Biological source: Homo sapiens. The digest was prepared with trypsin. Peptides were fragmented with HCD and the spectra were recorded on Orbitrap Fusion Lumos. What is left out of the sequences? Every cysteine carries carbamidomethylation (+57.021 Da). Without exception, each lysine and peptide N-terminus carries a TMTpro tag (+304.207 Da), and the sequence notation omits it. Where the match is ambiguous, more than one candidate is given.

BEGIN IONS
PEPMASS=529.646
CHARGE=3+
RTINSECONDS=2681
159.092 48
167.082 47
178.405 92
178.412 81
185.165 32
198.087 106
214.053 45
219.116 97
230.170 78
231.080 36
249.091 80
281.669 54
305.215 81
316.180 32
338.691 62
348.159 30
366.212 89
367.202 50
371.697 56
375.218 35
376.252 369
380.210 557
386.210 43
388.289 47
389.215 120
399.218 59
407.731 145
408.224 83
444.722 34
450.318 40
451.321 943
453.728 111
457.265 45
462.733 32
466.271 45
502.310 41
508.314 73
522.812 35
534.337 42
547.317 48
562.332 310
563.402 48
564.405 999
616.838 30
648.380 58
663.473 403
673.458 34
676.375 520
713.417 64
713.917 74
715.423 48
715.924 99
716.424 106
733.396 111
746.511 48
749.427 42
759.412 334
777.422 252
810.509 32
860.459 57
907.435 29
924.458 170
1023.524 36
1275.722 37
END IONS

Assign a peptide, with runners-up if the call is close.
* AWNTM[Oxidation]VLK (prob. 99%)

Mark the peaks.
- W immonium, 159.092
- int. TM[Oxidation]-H2O, 231.080
- int. TM[Oxidation], 249.091
- whole tag, 305.215
- int. TM[Oxidation]V, 348.159
- b1, 376.252
- y1, 451.321
- p-CH4SO^3+, 508.314
- a2, 534.337
- b2, 562.332
- y2, 564.405
- a3, 648.380
- y3, 663.473
- b3, 676.375
- y4-CH4SO, 746.511
- a4, 749.427
- b4-H2O, 759.412
- b4, 777.422
- y4, 810.509
- b5-CH4SO, 860.459
- b5-NH3, 907.435
- b5, 924.458
- b6, 1023.524

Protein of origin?
Glycogen phosphorylase, liver form (PYGL, P06737), residues 797 to 804.